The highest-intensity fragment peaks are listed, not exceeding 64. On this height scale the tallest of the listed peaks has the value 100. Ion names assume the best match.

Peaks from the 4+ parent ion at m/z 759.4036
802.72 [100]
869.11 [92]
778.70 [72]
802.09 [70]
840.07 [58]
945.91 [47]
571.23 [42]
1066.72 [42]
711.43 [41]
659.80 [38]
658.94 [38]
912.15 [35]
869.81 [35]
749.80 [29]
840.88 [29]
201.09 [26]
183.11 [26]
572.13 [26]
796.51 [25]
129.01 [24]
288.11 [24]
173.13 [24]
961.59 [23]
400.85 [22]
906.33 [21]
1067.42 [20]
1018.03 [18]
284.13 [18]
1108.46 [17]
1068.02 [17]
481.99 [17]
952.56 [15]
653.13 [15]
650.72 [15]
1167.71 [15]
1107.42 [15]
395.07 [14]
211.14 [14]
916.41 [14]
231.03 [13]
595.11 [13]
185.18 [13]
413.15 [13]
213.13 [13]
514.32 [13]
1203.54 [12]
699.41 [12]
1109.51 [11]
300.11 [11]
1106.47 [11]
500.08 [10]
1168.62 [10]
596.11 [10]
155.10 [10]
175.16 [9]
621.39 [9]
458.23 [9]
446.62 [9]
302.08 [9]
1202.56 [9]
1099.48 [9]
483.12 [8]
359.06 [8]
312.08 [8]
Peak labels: a2 173.13; y1 175.16; b2 201.09; b3-H2O 284.13; y2 288.11; b3 302.08; y7 2+ 400.85; b4-H2O 413.15; y8 2+ 458.23; b5-H2O 500.08; y4 514.32; y5 571.23; y6 699.41; y19 3+ 711.43; y21 3+ 778.70; y22 3+ 802.09; y23 3+ 840.07; y24 3+ 869.11; y25 3+ 912.15; y26 3+ 945.91; y17 2+ 961.59; y18 2+ 1018.03; y19 2+ 1066.72; y10 1099.48; y22 2+ 1202.56
Potential peptides:
1. EATESLASNPIHYRPVAVALDTKGPEIR (99%)
Mods: none; Chemical formula: C133H216N38O43; Calculated mass: 3033.5883 Da; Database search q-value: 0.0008; Residues whose order the peaks leave open: E1-A2, S8-N9, H12-V18, A19-L20, P25-E26

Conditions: The origin of the sample is Xenopus laevis. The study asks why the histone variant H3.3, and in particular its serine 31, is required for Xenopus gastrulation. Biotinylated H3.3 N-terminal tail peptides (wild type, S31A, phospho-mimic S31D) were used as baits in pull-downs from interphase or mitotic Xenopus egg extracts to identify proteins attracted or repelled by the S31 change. Conditions of this sample: material: egg extract; extract: biotinylated H3.3 N-terminal tail peptide pull-down, streptavidin beads. Proteolytic enzyme: trypsin. Note that the data were acquired on Orbitrap Fusion with HCD fragmentation. The fragment scans are low resolution (about ±0.5 m/z).